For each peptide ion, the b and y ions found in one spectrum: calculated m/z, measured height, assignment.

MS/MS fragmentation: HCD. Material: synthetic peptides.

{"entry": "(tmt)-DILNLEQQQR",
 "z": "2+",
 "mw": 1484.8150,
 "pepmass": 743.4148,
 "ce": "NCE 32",
 "mz": [175.119, 303.178, 345.197, 431.236, 458.281, 559.295, 571.365, 685.408, 688.337, 798.492, 801.421, 915.464, 927.535, 1028.548, 1055.593, 1141.632, 1183.652, 1311.711],
 "intensity": [55, 9, 100, 10, 59, 51, 45, 67, 18, 47, 17, 45, 77, 57, 29, 67, 16, 19],
 "ann": ["y_1", "y_2", "b_1", "y_3", "b_2", "y_4", "b_3", "b_4", "y_5", "b_5", "y_6", "y_7", "b_6", "y_8", "b_7", "y_9", "b_8", "b_9"]}

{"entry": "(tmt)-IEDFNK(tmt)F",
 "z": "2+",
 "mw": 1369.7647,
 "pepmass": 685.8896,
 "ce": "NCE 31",
 "mz": [166.086, 343.254, 472.297, 523.344, 587.324, 603.350, 637.387, 734.392, 784.456, 848.435, 899.482, 1028.525],
 "intensity": [1, 34, 27, 15, 100, 30, 19, 14, 67, 17, 24, 46],
 "ann": ["y_1", "b_1", "b_2", "y_2", "b_3", "b_6++", "y_3", "b_4", "y_4", "b_5", "y_5", "y_6"]}

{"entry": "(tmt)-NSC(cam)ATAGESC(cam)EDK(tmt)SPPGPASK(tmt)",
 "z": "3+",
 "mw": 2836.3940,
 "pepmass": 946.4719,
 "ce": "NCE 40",
 "mz": [344.213, 376.276, 393.240, 431.245, 441.766, 463.308, 534.345, 591.276, 631.398, 662.313, 663.911, 688.419, 721.424, 763.361, 785.472, 834.398, 882.525, 891.419, 909.477, 934.930, 978.446, 1020.462, 1107.494, 1267.524, 1396.567, 1511.594],
 "intensity": [33, 30, 9, 19, 24, 41, 10, 32, 43, 27, 14, 57, 3, 36, 84, 22, 100, 16, 4, 6, 8, 20, 9, 3, 6, 30],
 "ann": ["b_1", "y_1", "y_6++", "b_2", "y_7++", "y_2", "y_3", "b_3", "y_4", "b_4", "y_9++", "y_5", "y_10++", "b_5", "y_6", "b_6", "y_7", "b_7", "y_13++", "b_13++", "b_14++", "b_8", "b_9", "b_10", "b_11", "b_12"]}

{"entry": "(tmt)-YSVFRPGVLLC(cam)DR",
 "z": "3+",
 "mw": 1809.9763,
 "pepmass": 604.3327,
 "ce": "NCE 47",
 "mz": [175.119, 290.146, 393.234, 441.755, 450.177, 480.266, 490.282, 518.792, 543.298, 563.261, 568.327, 579.334, 624.869, 666.366, 676.345, 681.411, 709.882, 726.402, 775.413, 832.435, 882.503, 929.487],
 "intensity": [100, 10, 29, 6, 11, 71, 4, 10, 2, 16, 12, 44, 7, 2, 17, 2, 3, 14, 6, 16, 1, 41],
 "ann": ["y_1", "y_2", "b_1", "b_5++", "y_3", "b_2", "b_6++", "b_7++", "y_9++", "y_4", "b_8++", "b_3", "b_9++", "y_11++", "y_5", "b_10++", "y_12++", "b_4", "y_6", "y_7", "b_5", "y_8"]}

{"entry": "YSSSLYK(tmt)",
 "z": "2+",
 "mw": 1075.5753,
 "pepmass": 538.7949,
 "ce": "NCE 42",
 "mz": [251.103, 376.276, 539.339, 652.423, 739.455, 826.487, 913.519],
 "intensity": [15, 63, 100, 14, 8, 8, 3],
 "ann": ["b_2", "y_1", "y_2", "y_3", "y_4", "y_5", "y_6"]}

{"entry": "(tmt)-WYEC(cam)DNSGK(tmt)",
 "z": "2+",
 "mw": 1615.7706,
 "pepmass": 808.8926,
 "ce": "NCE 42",
 "mz": [376.276, 416.250, 433.297, 520.329, 579.313, 634.372, 708.355, 749.399, 868.386, 909.430, 983.413, 1038.472, 1097.456, 1184.488, 1201.536],
 "intensity": [43, 100, 40, 30, 34, 43, 25, 11, 6, 14, 25, 9, 5, 4, 9],
 "ann": ["y_1", "b_1", "y_2", "y_3", "b_2", "y_4", "b_3", "y_5", "b_4", "y_6", "b_5", "y_7", "b_6", "b_7", "y_8"]}

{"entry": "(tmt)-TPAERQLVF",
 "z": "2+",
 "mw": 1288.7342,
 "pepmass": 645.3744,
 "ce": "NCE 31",
 "mz": [166.086, 265.155, 331.218, 392.729, 456.759, 480.269, 499.308, 513.301, 562.835, 628.350, 662.398, 784.451, 791.441, 862.478, 959.531, 1025.594, 1124.662],
 "intensity": [2, 6, 46, 16, 11, 1, 20, 23, 54, 17, 13, 3, 1, 3, 100, 3, 1],
 "ann": ["y_1", "y_2", "b_1", "b_5++", "b_6++", "y_8++", "b_3", "b_7++", "b_8++", "b_4", "y_5", "b_5", "y_6", "y_7", "y_8", "b_7", "b_8"]}

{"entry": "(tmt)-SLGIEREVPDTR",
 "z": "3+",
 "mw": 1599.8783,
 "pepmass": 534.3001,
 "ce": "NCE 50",
 "mz": [175.119, 276.167, 317.202, 391.194, 430.286, 443.271, 487.308, 488.246, 507.793, 587.315, 600.392, 716.357, 729.434],
 "intensity": [38, 100, 17, 2, 12, 7, 38, 3, 4, 2, 12, 1, 8],
 "ann": ["y_1", "y_2", "b_1", "y_3", "b_2", "b_6++", "b_3", "y_4", "b_7++", "y_5", "b_4", "y_6", "b_5"]}

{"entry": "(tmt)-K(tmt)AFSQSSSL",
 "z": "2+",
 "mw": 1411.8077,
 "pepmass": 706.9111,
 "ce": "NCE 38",
 "mz": [132.102, 219.134, 306.166, 393.198, 446.786, 510.816, 521.257, 554.332, 587.428, 597.848, 641.364, 658.465, 805.534, 892.566, 1020.624, 1107.656, 1194.688],
 "intensity": [8, 28, 2, 1, 38, 94, 2, 100, 20, 76, 42, 13, 12, 10, 13, 6, 4],
 "ann": ["y_1", "y_2", "y_3", "y_4", "b_4++", "b_5++", "y_5", "b_6++", "b_1", "b_7++", "b_8++", "b_2", "b_3", "b_4", "b_5", "b_6", "b_7"]}

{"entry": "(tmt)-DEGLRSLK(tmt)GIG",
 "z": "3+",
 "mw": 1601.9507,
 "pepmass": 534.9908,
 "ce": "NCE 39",
 "mz": [189.123, 246.145, 345.197, 400.727, 444.243, 474.240, 480.314, 500.785, 531.261, 536.856, 565.366, 603.403, 629.888, 644.345, 707.925, 716.487, 800.446, 803.519, 1000.562],
 "intensity": [4, 2, 57, 25, 4, 29, 5, 3, 51, 4, 49, 22, 100, 25, 2, 6, 3, 20, 4],
 "ann": ["y_2", "y_3", "b_1", "b_5++", "b_6++", "b_2", "y_7++", "b_7++", "b_3", "y_8++", "y_9++", "y_4", "y_10++", "b_4", "b_9++", "y_5", "b_5", "y_6", "b_7"]}

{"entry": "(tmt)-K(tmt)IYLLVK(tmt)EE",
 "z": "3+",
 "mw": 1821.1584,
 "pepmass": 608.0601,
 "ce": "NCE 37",
 "mz": [148.060, 294.218, 350.760, 432.291, 488.833, 545.375, 587.428, 594.910, 634.361, 700.512, 733.429, 846.513, 863.576, 959.597, 976.660, 1089.744, 1122.661, 1188.812, 1235.745],
 "intensity": [5, 37, 48, 100, 89, 79, 13, 33, 50, 6, 37, 37, 8, 19, 13, 11, 13, 7, 7],
 "ann": ["y_1", "b_1++", "b_2++", "b_3++", "b_4++", "b_5++", "b_1", "b_6++", "y_3", "b_2", "y_4", "y_5", "b_3", "y_6", "b_4", "b_5", "y_7", "b_6", "y_8"]}

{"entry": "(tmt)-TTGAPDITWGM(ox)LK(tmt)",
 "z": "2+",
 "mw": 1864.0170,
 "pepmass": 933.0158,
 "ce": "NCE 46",
 "mz": [331.218, 376.276, 432.266, 489.287, 489.360, 560.324, 657.377, 772.404, 885.488, 986.536, 1172.615],
 "intensity": [61, 58, 45, 100, 25, 76, 4, 88, 10, 7, 2],
 "ann": ["b_1", "y_1", "b_2", "b_3", "y_2", "b_4", "b_5", "b_6", "b_7", "b_8", "b_9"]}

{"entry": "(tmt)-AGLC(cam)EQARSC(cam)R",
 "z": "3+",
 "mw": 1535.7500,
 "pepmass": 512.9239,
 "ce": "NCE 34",
 "mz": [175.119, 289.645, 301.207, 325.164, 335.150, 358.229, 389.193, 422.182, 453.714, 471.313, 533.729, 558.295, 590.271, 601.811, 618.782, 631.344, 681.826, 760.386, 888.445],
 "intensity": [35, 2, 9, 8, 6, 26, 92, 34, 9, 100, 6, 18, 4, 8, 30, 44, 44, 52, 5],
 "ann": ["y_1", "y_4++", "b_1", "y_5++", "y_2", "b_2", "y_6++", "y_3", "y_7++", "b_3", "y_8++", "b_8++", "y_9++", "b_9++", "y_10++", "b_4", "b_10++", "b_5", "b_6"]}